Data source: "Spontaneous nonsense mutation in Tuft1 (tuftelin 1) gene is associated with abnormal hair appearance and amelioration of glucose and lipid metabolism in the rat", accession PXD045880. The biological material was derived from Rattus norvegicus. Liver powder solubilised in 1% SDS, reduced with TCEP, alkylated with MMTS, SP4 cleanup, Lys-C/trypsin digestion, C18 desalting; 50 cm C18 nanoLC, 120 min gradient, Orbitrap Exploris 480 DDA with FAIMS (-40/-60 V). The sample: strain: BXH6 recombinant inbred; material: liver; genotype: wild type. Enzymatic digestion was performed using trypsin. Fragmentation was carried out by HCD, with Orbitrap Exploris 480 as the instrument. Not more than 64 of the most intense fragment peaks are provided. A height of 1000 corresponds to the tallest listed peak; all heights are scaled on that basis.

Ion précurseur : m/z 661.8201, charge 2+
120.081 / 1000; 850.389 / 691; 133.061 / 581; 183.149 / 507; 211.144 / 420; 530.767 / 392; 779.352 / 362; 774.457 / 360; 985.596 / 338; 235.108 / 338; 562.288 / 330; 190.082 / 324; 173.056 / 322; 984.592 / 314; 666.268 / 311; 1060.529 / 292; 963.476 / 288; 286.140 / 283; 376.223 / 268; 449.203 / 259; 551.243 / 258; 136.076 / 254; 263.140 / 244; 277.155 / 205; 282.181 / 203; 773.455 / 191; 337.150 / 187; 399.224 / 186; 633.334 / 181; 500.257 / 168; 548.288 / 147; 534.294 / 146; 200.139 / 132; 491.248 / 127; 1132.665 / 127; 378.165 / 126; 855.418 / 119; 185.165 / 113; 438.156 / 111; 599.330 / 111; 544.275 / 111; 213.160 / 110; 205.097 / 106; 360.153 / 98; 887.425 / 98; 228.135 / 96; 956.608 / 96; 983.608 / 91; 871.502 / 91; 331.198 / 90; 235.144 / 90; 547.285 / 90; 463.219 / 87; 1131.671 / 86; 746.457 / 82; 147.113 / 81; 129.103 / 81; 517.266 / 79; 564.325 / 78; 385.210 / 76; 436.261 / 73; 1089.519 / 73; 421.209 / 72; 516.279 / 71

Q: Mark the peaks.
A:
mz,ion
438.16,y4
551.24,y5 +I
666.27,y6 +D
779.35,y7 +L
850.39,y8 +A
963.48,y9 +L
1060.53,y10 +P
530.77,y10²⁺
360.15,b3 +DFP
544.28,b5 +LA
235.11,a2
516.28,a5
282.18,PLA internal
286.14,DIG internal
399.22,LDIG internal
120.08,immonium F

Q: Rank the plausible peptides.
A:
* DFPLALDIGC(+45.99)GR | 0.99

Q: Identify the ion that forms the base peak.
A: That's immonium F at m/z 120.081, in other words the immonium ion of phenylalanine.

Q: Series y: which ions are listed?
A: y4, y5, y6, y7, y8, y9 and y10.

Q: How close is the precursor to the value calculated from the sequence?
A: Theory gives m/z 661.8152; the error is then +7.4 ppm.

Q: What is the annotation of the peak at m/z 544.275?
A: The ion at m/z 544.275 is b5, corresponding to the first 5 residues (DFPLA), charge 1+.